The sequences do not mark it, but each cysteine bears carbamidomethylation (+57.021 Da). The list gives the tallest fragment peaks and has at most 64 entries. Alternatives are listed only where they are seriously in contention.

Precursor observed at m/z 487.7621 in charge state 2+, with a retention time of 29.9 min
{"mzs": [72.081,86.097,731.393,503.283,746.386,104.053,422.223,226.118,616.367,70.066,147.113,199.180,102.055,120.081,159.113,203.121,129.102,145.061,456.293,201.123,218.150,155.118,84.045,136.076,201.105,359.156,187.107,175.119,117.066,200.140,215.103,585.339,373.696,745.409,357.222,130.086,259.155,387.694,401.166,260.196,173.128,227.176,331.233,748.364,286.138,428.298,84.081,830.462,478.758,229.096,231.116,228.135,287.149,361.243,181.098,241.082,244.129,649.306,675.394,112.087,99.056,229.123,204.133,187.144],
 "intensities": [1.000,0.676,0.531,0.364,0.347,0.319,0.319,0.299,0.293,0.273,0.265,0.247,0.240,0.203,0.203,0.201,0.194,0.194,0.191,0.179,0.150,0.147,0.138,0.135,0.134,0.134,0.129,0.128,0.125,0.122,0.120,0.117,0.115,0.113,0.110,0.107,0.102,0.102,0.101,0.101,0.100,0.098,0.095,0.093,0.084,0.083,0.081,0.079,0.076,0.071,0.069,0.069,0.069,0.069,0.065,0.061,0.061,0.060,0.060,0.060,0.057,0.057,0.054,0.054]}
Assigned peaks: 72.081: V immonium; 84.081: K-NH3 immonium; 86.097: L/I immonium; 117.066: a2; 129.102: y1-H2O; 130.086: y1-NH3; 145.061: b2; 147.113: y1; 159.113: int(SV-CO); 187.107: int(SV); 200.140: y2-H2O; 201.123: y2-NH3; 215.103: int(VD); 218.150: y2; 226.118: b3-H2O; 244.129: b3; 286.138: int(DIG); 331.233: y3; 359.156: b4; 401.166: int(DIGD); 478.758: parent-H2O++; 503.283: y5; 616.367: y6; 731.393: y7; 830.462: y8
Leading candidate: GSVDIGDIAK, probability 0.99
Molecular formula: C41H71N11O16
Mass error: +1.7 ppm
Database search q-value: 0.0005
Protein: 2-hydroxyacyl-CoA lyase (PSYICH_LOCUS10580, A0A9P0D4C9)
Location: 489-498
Species: Psylliodes chrysocephalus
Measured neutral mass: 973.510 Da

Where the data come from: Origin (species): Psylliodes chrysocephalus. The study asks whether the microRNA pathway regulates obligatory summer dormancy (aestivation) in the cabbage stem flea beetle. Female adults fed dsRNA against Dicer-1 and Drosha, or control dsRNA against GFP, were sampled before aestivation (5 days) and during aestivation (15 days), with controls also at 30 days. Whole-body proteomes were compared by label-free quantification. Sample details: material: whole body, adult females (pool of 4). Digestion enzyme: trypsin. Measured on Q Exactive (HCD).